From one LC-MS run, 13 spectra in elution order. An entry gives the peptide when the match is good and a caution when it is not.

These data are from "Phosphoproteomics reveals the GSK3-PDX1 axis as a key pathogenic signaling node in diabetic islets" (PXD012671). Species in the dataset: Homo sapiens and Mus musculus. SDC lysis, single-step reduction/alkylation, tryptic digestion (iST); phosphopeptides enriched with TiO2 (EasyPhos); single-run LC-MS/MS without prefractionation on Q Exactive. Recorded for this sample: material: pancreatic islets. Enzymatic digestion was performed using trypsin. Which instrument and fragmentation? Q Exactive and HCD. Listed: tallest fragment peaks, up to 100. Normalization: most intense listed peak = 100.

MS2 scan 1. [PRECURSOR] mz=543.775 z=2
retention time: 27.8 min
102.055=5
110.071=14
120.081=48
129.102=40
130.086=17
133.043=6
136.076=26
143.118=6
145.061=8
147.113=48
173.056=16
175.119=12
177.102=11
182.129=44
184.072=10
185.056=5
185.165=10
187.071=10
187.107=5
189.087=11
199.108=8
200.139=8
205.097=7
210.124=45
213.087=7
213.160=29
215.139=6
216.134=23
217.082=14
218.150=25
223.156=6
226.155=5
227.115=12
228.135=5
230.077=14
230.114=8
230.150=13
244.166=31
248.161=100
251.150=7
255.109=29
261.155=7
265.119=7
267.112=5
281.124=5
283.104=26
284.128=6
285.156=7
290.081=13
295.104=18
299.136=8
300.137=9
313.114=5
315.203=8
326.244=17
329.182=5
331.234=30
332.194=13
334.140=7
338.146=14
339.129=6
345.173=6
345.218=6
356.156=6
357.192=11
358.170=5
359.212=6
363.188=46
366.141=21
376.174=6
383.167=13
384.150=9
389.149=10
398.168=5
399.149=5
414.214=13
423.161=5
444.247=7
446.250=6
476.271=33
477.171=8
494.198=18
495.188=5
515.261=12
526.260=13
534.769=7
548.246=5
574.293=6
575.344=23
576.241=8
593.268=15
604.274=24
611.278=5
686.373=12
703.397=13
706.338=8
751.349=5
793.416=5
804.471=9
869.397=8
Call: AD(-h2o)GGTQVIDTK [55%] or ADGGT(-h2o)QVIDTK [30%] or none of these [15%]
Same sequence; the site is what is uncertain.
Species: Homo sapiens
Identified fragments, taking the likeliest candidate:
ion	m/z
y1-H2O	129.102
y1-NH3	130.086
y1	147.113
y2-H2O	230.150
y2	248.161
a4	255.109
b4	283.104
D(-h2o)GGT internal	313.114
TQV internal	329.182
y3-H2O	345.173
a5	356.156
y3	363.188
b5-H2O	366.141
b5	384.150
y4	476.271
b6-H2O	494.198
b6-NH3	495.188
precursor-H2O++	534.769
y5	575.344
b7-H2O	593.268
b7	611.278
y6-NH3	686.373
y6	703.397

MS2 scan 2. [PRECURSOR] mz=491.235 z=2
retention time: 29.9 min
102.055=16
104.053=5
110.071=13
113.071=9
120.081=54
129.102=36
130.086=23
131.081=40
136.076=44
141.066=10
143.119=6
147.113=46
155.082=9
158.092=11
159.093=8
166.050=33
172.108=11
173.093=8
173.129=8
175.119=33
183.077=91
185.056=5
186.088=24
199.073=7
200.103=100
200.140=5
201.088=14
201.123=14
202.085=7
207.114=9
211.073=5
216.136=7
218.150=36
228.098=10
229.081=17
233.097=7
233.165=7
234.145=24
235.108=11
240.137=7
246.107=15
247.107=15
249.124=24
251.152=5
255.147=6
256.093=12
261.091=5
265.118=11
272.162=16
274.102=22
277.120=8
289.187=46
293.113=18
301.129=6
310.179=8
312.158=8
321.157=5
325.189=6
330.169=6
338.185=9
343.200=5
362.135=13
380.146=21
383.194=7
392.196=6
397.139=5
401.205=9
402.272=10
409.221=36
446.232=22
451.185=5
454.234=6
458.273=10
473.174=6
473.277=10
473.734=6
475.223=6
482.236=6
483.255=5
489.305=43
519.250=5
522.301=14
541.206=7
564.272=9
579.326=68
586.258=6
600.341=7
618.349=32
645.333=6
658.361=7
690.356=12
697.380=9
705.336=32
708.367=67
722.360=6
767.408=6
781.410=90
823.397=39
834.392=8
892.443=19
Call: (cam)-TDEGIAYR [85%] or none of these [15%]
Calculated mass: 980.4563 Da | Matched intensity: 26% | Species: Homo sapiens
Identified fragments:
ion	m/z
imm. E	102.055
a1	131.081
imm. Y	136.076
y1-NH3	158.092
y1	175.119
a2	246.107
b2-H2O	256.093
b2	274.102
y2-NH3	321.157
y2	338.185
y3-NH3	392.196
y3	409.221
precursor-H2O++	482.236
y4	522.301
y5	579.326
y6-H2O	690.356
y6	708.367
y7	823.397

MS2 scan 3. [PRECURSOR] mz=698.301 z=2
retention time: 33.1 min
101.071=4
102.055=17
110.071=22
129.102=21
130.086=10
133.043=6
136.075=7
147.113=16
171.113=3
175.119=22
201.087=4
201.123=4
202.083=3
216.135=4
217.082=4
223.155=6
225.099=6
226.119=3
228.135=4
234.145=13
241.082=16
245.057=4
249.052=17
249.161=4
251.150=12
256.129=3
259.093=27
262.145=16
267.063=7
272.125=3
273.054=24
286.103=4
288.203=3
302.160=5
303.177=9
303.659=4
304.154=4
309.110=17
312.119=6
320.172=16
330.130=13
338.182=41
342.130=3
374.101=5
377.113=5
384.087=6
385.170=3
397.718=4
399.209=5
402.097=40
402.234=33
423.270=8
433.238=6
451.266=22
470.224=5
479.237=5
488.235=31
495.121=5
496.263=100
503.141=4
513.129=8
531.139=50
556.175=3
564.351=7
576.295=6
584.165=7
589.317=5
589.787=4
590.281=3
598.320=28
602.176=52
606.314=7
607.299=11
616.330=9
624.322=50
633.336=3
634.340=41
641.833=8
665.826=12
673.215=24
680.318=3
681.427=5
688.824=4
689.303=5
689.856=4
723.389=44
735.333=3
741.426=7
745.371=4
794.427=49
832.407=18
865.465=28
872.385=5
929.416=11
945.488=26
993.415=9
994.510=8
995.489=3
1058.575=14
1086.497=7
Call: C(pyrocam)EEEAAVQPHSR [75%] or none of these [25%]
Identified fragments:
ion	m/z
imm. Q	101.071
imm. E	102.055
imm. H	110.071
AV internal	171.113
y1	175.119
EA internal	201.087
HS internal	225.099
QP internal	226.119
VQ internal	228.135
EE-H2O internal	241.082
a2	245.057
EE internal	259.093
EAA internal	272.125
b2	273.054
EEA-H2O internal	312.119
EEA internal	330.130
a3	374.101
b3-H2O	384.087
y7++	397.718
y3	399.209
b3	402.097
y8++	433.238
y4-NH3	479.237
y4	496.263
a4	503.141
b4-H2O	513.129
b4	531.139
b5-H2O	584.165
b5	602.176
y5-H2O	606.314
y5-NH3	607.299
y5	624.322
b6	673.215
precursor-H2O++	689.303
y6	723.389
y7	794.427
y8	865.465
y9	994.510

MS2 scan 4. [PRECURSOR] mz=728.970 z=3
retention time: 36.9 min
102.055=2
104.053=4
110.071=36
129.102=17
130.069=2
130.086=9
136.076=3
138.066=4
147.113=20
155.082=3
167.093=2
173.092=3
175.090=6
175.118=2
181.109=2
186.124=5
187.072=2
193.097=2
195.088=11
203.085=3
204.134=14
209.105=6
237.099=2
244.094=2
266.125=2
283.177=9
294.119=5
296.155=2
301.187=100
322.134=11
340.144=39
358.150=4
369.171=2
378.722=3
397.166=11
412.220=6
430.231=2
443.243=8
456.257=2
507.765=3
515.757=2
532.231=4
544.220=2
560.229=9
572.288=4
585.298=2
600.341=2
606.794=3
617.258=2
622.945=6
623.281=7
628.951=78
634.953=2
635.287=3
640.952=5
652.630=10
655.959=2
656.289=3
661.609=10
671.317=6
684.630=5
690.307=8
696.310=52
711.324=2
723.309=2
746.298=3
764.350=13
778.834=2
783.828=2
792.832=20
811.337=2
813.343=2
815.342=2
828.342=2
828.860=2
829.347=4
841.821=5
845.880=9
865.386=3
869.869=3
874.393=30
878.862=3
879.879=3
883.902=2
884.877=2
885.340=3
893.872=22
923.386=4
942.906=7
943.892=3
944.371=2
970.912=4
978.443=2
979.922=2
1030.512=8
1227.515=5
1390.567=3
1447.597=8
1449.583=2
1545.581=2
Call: MAHGYGEES(ph)EEERGLEPGK [98%]
Calculated mass: 2183.8831 Da | Matched intensity: 67% | Species: Homo sapiens
Identified fragments:
ion	m/z
imm. E	102.055
imm. M	104.053
imm. H	110.071
y1-H2O	129.102
y1-NH3	130.086
imm. Y	136.076
y1	147.113
PG internal	155.082
HG-CO internal	167.093
a2	175.090
AH-CO internal	181.109
y2-H2O	186.124
GE internal	187.072
HG internal	195.088
b2	203.085
y2	204.134
AH internal	209.105
AHG internal	266.125
y3-H2O	283.177
y3	301.187
b3-H2O	322.134
b3	340.144
HGY internal	358.150
a4	369.171
y7++	378.722
b4	397.166
y4-H2O	412.220
y4	430.231
y8++	443.243
ERGL internal	456.257
y9++	507.765
a5	532.231
b5	560.229
y10++	572.288
y6	600.341
y11-H3PO4++	606.794
y17+++	661.609
y12-H3PO4++	671.317
precursor-H3PO4+++	696.310
b7	746.298
y14-H3PO4++	764.350
y14++	813.343
b15-H3PO4++	829.347
y15-H3PO4++	845.880
y16-H3PO4++	874.393
b16-H3PO4++	893.872
y16++	923.386
b18-H3PO4++	970.912
y18-H3PO4++	978.443

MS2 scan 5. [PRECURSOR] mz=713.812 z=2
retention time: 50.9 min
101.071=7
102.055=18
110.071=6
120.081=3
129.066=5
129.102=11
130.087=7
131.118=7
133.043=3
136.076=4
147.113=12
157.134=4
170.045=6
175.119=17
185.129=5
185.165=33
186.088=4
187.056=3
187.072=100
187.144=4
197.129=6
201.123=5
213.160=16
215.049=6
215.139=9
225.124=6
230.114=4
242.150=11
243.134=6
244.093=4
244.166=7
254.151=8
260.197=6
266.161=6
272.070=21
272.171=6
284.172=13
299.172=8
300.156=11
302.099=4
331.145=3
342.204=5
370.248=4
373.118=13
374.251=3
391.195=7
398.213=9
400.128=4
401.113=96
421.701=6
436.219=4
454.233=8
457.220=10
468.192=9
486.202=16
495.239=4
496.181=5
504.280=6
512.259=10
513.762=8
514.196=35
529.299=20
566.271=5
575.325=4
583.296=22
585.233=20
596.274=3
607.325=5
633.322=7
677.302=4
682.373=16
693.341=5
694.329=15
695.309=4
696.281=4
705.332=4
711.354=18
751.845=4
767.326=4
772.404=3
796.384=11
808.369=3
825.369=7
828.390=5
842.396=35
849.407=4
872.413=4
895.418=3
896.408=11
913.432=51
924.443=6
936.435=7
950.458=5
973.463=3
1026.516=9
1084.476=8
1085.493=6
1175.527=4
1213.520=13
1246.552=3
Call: C(pyrocam)AGEIAMQANNHK [75%] or none of these [25%]
Identified fragments:
ion	m/z
imm. Q	101.071
imm. E	102.055
imm. H	110.071
AG internal	129.066
y1-H2O	129.102
y1-NH3	130.087
y1	147.113
IA-CO internal	157.134
IA internal	185.129
AN internal	186.088
a2	187.056
GE internal	187.072
b2	215.049
EI-CO internal	215.139
EI-H2O internal	225.124
EI internal	243.134
y2-H2O	266.161
b3	272.070
y2	284.172
GEI internal	300.156
AMQ internal	331.145
a4	373.118
y3	398.213
b4	401.113
y7++	421.701
y8++	457.220
a5	486.202
b5-H2O	496.181
y4	512.259
y9++	513.762
b5	514.196
y5-NH3	566.271
y5	583.296
b6	585.233
y6-NH3	694.329
y6	711.354
y7-NH3	825.369
y7	842.396
y8-NH3	896.408
y8	913.432
y9	1026.516

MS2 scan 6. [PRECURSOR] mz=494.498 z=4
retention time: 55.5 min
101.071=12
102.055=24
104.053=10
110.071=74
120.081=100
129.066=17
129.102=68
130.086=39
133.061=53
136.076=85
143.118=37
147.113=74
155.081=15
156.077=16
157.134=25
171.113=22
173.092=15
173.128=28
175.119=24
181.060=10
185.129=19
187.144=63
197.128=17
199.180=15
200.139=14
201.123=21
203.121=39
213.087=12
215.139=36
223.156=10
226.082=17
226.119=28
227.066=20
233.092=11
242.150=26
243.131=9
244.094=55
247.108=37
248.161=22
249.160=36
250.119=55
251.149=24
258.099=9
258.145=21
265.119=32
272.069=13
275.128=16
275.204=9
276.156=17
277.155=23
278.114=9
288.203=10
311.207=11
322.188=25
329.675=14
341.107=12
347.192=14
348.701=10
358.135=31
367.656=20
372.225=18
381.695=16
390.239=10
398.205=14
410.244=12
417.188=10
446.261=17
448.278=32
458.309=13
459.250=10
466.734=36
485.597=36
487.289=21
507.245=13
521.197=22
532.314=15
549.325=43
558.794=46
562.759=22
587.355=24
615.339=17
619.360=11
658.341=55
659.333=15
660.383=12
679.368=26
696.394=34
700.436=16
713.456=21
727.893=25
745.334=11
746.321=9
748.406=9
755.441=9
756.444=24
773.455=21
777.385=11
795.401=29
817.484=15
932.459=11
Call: DQNYPGAIAIHHPN(deam)VAEK [98%]
Calculated mass: 1973.9595 Da | Matched intensity: 41% | Species: Achromobacter lyticus
Identified fragments:
ion	m/z
imm. Q	101.071
imm. E	102.055
imm. H	110.071
y1-H2O	129.102
y1-NH3	130.086
imm. Y	136.076
y1	147.113
b2-H2O	226.082
PGA internal	226.119
b2-NH3	227.066
GAI internal	242.150
b2	244.094
y2-H2O	258.145
y2	276.156
AIH internal	322.188
y6++	329.675
b3-NH3	341.107
y3	347.192
b3	358.135
y7++	398.205
y4	446.261
AIHH internal	459.250
y8++	466.734
y14+++	485.597
b4	521.197
y10++	558.794
y11++	615.339
y6	658.341
y13++	679.368
y14++	727.893
y7-H2O	777.385
y7	795.401
y8	932.459

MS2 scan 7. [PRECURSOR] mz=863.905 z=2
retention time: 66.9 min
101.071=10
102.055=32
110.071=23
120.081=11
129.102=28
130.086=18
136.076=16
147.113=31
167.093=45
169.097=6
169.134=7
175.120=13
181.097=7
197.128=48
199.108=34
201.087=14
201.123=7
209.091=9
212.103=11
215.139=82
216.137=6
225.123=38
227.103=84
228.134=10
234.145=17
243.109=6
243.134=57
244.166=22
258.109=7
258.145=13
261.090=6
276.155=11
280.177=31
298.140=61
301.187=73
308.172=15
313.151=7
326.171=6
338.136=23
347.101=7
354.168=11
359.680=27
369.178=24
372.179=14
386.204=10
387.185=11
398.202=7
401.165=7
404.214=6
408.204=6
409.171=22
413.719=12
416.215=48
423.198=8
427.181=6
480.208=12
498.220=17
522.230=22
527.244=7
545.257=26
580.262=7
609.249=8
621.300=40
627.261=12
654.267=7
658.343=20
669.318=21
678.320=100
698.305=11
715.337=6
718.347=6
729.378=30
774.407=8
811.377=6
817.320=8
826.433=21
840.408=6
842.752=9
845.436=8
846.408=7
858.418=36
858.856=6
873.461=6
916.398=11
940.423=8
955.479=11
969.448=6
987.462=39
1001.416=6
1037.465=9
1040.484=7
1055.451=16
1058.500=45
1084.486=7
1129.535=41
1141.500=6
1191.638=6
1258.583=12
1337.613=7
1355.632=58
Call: ELEPEAAEEALEN(deam)GPK [99%]
Calculated mass: 1725.7945 Da | Matched intensity: 61% | Species: Homo sapiens
Identified fragments:
ion	m/z
a1	102.055
y1-H2O	129.102
y1-NH3	130.086
y1	147.113
EP-CO internal	199.108
EA internal	201.087
EP-H2O internal	209.091
a2	215.139
b2-H2O	225.123
EP internal	227.103
b2	243.134
y2	244.166
PEA internal	298.140
y3	301.187
b3-H2O	354.168
PEAA internal	369.178
b3	372.179
y4-H2O	398.202
EAAE internal	401.165
y4	416.215
EPEA internal	427.181
PEAAE internal	498.220
y5-H2O	527.244
y5	545.257
b5-H2O	580.262
PEAAEE internal	627.261
y6	658.343
y13++	678.320
y7	729.378
y8-H2O	840.408
y8	858.418
y9-H2O	969.448
y9	987.462
y10-H2O	1040.484
y10	1058.500
y11	1129.535
y12	1258.583
y13-H2O	1337.613
y13	1355.632

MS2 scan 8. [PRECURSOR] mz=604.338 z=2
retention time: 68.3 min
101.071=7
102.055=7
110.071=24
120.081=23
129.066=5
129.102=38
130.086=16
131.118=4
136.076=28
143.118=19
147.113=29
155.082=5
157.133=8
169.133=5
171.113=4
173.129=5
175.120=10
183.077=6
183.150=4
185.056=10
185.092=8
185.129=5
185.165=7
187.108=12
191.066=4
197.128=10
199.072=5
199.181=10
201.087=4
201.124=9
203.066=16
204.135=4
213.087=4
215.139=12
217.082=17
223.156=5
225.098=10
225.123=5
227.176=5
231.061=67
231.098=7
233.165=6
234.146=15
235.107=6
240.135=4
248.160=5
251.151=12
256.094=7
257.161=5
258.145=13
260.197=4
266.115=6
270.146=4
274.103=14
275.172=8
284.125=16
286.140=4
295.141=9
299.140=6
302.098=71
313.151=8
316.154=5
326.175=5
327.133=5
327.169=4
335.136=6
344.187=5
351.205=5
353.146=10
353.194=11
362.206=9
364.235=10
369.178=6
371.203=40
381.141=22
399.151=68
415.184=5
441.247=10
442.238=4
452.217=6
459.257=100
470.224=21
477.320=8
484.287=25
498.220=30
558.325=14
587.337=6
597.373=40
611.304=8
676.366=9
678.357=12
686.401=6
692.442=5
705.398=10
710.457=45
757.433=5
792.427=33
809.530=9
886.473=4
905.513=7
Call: EATD(-h2o)VIIIHSK [40%] or EAT(-h2o)DVIIIHSK [35%] or E(-h2o)ATDVIIIHSK [15%]
Same sequence; the site is what is uncertain.
Species: Homo sapiens
Identified fragments, taking the likeliest candidate:
ion	m/z
a1	102.055
imm. H	110.071
y1-H2O	129.102
y1-NH3	130.086
y1	147.113
b2-H2O	183.077
b2	201.087
y2	234.146
b3-H2O	284.125
y3-H2O	353.194
IIH internal	364.235
ATD(-h2o)V internal	369.178
y3	371.203
b4-H2O	381.141
b4	399.151
a5	470.224
IIIH internal	477.320
y4	484.287
b5	498.220
y5	597.373
b6	611.304
y6-H2O	692.442
y6	710.457
y7	809.530

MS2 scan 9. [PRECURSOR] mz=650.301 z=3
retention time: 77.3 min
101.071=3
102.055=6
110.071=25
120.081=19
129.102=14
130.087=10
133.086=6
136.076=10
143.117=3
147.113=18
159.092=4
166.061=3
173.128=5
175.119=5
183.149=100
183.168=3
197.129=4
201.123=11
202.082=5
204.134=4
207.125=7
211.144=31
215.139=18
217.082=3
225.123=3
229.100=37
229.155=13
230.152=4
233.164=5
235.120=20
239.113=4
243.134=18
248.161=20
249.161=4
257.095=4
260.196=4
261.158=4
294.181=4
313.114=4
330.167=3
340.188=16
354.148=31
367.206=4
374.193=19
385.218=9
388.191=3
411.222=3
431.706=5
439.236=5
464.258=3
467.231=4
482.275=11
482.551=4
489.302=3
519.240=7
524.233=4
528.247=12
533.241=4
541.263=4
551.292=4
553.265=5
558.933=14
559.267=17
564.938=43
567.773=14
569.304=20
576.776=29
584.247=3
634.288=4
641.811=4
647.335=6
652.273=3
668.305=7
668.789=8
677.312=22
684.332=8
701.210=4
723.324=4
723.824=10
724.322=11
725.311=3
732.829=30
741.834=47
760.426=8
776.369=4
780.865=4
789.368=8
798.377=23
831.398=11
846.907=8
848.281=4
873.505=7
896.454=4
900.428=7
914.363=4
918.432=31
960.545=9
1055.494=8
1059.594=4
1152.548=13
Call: C(pyrocam)LPIESNPHSFDSPHTK [75%] or none of these [25%]
Identified fragments:
ion	m/z
imm. E	102.055
imm. H	110.071
imm. F	120.081
y1-H2O	129.102
y1-NH3	130.087
y1	147.113
LP-CO internal	183.149
SN internal	202.082
PH-CO internal	207.125
LP internal	211.144
IE-CO internal	215.139
ES internal	217.082
IE-H2O internal	225.123
a2	229.100
y2-H2O	230.152
PH internal	235.120
HT internal	239.113
IE internal	243.134
y2	248.161
b2	257.095
IES internal	330.167
PIE internal	340.188
b3	354.148
y3-H2O	367.206
y3	385.218
a4	439.236
y4-H2O	464.258
b4	467.231
y4	482.275
y9-H2O++	519.240
y9++	528.247
PIESN internal	541.263
y5-H2O	551.292
y15+++	564.938
y10-H2O++	567.773
y5	569.304
y10++	576.776
PHSFD internal	584.247
y12-H2O++	668.305
y12++	677.312
y6	684.332
b13-H2O++	725.311
y13-H2O++	732.829
y13++	741.834
y14-H2O++	789.368
y14++	798.377
y7	831.398
y15++	846.907
y8-H2O	900.428
y8	918.432
y9	1055.494
y10	1152.548

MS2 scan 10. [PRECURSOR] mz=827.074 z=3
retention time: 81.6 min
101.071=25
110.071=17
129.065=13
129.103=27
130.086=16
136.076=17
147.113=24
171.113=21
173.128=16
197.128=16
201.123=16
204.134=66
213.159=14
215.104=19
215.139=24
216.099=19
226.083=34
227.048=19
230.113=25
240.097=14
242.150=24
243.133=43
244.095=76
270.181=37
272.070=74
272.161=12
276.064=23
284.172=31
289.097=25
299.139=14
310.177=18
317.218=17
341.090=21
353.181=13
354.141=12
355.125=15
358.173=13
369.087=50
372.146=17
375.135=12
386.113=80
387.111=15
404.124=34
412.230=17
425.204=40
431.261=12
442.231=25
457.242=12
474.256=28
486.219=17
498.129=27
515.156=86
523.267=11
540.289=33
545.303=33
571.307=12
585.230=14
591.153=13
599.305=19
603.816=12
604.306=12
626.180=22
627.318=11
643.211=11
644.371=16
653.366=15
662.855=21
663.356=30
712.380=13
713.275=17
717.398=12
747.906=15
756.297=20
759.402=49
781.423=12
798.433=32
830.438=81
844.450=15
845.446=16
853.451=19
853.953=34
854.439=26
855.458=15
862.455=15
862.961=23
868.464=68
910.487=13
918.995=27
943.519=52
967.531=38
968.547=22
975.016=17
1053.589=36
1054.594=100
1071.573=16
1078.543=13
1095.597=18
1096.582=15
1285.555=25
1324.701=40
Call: C(cam)QN(-nh3)EQLQTAVTQQVSQIQQHK [65%] or C(cam)Q(-nh3)NEQLQTAVTQQVSQIQQHK [10%] or none of these [25%]
Same sequence; the site is what is uncertain.
Identified fragments, taking the likeliest candidate:
ion	m/z
imm. Q	101.071
imm. H	110.071
y1-H2O	129.103
y1-NH3	130.086
y1	147.113
b2-NH3	272.070
TAV internal	272.161
y2	284.172
b2	289.097
QN(-nh3)E internal	355.125
TQQ internal	358.173
b3-NH3	369.087
b3	386.113
y3	412.230
VTQQ internal	457.242
b4-NH3	498.129
b4	515.156
y4-NH3	523.267
y4	540.289
y10-NH3++	603.816
b5-NH3	626.180
b5	643.211
y5	653.366
y11++	662.855
y11++ isotope	663.356
y12++	712.380
y13++	747.906
b6	756.297
y6	781.423
y14++	798.433
y15-H2O++	853.451
y15-NH3++	853.953
y15++	862.455
y15++ isotope	862.961
y7	868.464
y16-NH3++	910.487
y16++	918.995
y8	967.531
y9	1095.597
y11	1324.701

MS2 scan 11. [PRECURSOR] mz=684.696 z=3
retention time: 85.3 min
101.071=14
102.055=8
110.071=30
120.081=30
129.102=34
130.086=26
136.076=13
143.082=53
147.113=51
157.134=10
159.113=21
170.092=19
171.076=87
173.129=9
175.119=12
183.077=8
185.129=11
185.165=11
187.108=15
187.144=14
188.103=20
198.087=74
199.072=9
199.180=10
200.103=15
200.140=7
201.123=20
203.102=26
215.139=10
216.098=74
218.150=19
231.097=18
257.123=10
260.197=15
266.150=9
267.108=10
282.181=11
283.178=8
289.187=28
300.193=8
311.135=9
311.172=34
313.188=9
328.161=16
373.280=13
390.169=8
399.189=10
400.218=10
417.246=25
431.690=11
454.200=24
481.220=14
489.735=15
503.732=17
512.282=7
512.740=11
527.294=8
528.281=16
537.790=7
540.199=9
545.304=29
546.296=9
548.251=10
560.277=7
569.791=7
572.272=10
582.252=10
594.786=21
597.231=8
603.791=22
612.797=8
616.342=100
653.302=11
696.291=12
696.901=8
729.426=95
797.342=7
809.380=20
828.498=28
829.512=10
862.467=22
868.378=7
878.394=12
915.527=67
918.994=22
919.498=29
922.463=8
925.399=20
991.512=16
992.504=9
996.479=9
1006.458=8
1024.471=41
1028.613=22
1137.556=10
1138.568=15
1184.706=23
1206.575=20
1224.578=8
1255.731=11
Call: (cam)-GTLSDEHAGVISVLAQQAAK [65%] or none of these [35%]
Identified fragments:
ion	m/z
imm. Q	101.071
imm. E	102.055
imm. H	110.071
y1-H2O	129.102
y1-NH3	130.086
AA internal	143.082
y1	147.113
LA-CO internal	157.134
SV-CO internal	159.113
LA internal	185.129
SV internal	187.108
TL-CO internal	187.144
a2	188.103
b2-H2O	198.087
AQ internal	200.103
y2-H2O	200.140
y2-NH3	201.123
TL internal	215.139
b2	216.098
y2	218.150
QQ internal	257.123
EH internal	267.108
VIS-H2O internal	282.181
y3	289.187
VIS internal	300.193
b3-H2O	311.172
LAQ internal	313.188
AQQ internal	328.161
b7-H2O++	390.169
y4-NH3	400.218
y4	417.246
b9-H2O++	454.200
b10-H2O++	503.732
b10++	512.740
y5-NH3	528.281
y5	545.304
b11-H2O++	560.277
b12-H2O++	603.791
b12++	612.797
y6	616.342
y14++	696.901
y7	729.426
b7	797.342
y8	828.498
b8	868.378
y9	915.527
y18++	918.994
y18++ isotope	919.498
b9	925.399
a10	996.479
b10-H2O	1006.458
b10	1024.471
y10	1028.613
b11	1137.556
y12	1184.706
b12-H2O	1206.575
b12	1224.578
y13	1255.731

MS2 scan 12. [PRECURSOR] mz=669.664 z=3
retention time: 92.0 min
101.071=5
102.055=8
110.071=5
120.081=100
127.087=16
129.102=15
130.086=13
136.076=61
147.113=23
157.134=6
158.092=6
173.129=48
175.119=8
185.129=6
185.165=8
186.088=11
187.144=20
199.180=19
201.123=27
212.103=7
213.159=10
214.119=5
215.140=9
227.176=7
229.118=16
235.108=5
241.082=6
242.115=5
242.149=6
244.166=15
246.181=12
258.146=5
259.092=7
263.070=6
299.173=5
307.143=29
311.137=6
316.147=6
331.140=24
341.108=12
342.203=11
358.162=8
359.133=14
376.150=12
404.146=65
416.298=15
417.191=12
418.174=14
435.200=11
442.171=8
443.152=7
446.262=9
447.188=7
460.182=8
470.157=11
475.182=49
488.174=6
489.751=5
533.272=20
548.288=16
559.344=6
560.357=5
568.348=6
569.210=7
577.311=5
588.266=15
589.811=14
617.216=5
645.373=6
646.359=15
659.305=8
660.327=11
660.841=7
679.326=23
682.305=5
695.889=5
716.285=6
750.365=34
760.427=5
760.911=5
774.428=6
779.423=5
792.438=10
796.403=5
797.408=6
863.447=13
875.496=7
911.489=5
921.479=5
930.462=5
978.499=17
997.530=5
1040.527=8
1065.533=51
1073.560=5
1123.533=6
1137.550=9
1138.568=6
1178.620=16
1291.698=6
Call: FD(-h2o)GGEEVLISGEFNDLRK [70%] or FDGGE(-h2o)EVLISGEFNDLRK [10%] or FDGGEE(-h2o)VLISGEFNDLRK [10%] or none of these [10%]
Same sequence; the site is what is uncertain.
Species: Homo sapiens
Identified fragments, taking the likeliest candidate:
ion	m/z
imm. E	102.055
imm. F	120.081
y1-H2O	129.102
y1-NH3	130.086
y1	147.113
ISG internal	258.146
a4	331.140
D(-h2o)GGE internal	341.108
EVL internal	342.203
EEV internal	358.162
b4	359.133
y3	416.298
a5	460.182
b5	488.174
y8++	489.751
y9++	533.272
y10++	589.811
b6	617.216
y5	645.373
y11++	646.359
y12++	695.889
b7	716.285
y6-H2O	774.428
y6	792.438
y7	921.479
y17++	930.462
y8	978.499
y9	1065.533
y10	1178.620
y11	1291.698

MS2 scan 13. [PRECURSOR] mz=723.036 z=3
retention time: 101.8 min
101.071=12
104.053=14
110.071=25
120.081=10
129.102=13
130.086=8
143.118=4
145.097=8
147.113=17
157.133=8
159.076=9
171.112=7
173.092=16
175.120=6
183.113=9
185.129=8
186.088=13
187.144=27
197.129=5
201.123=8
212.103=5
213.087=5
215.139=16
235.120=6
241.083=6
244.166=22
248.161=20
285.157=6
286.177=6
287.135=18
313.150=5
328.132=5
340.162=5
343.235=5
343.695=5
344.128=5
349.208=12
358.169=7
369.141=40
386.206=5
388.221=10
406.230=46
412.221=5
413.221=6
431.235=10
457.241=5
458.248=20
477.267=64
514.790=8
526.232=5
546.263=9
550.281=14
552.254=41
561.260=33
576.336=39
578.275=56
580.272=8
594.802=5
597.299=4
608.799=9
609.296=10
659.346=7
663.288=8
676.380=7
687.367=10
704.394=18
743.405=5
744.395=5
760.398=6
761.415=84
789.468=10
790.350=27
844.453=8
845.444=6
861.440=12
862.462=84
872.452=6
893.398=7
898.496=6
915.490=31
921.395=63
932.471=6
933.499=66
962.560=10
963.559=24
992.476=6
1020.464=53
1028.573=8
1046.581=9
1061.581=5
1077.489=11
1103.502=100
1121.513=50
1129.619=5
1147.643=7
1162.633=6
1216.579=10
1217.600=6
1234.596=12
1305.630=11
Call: C(pyrocam)LAIHPDMVTIATGQVAGTTK [70%] or none of these [30%]
Identified fragments:
ion	m/z
imm. Q	101.071
imm. M	104.053
imm. H	110.071
y1-H2O	129.102
y1-NH3	130.086
VA-CO internal	143.118
AT-CO internal	145.097
y1	147.113
LA-CO internal	157.133
TG internal	159.076
VA internal	171.112
AT internal	173.092
VT-H2O internal	183.113
LA internal	185.129
GQ internal	186.088
TI-CO internal	187.144
TI-H2O internal	197.129
VT internal	201.123
PD internal	213.087
TI internal	215.139
HP internal	235.120
y2	248.161
GQV internal	285.157
TIA internal	286.177
TGQ internal	287.135
b3	328.132
y7-H2O++	343.695
PDM internal	344.128
y3	349.208
TGQV internal	386.206
y4-H2O	388.221
y4	406.230
y10-H2O++	458.248
y5	477.267
y11-H2O++	514.790
a5	550.281
b10-H2O++	552.254
b10++	561.260
y6	576.336
b5	578.275
b11-H2O++	608.799
b11-H2O++ isotope	609.296
y7-NH3	687.367
y7	704.394
y8-H2O	743.405
y8-NH3	744.395
y8	761.415
b7	790.350
y9-H2O	844.453
y9-NH3	845.444
y9	862.462
a8	893.398
y10-H2O	915.490
b8	921.395
y10	933.499
a9	992.476
b9	1020.464
y11-H2O	1028.573
y11	1046.581
b10-H2O	1103.502
b10	1121.513
y12-H2O	1129.619
y12	1147.643
b11-H2O	1216.579
b11	1234.596
b12	1305.630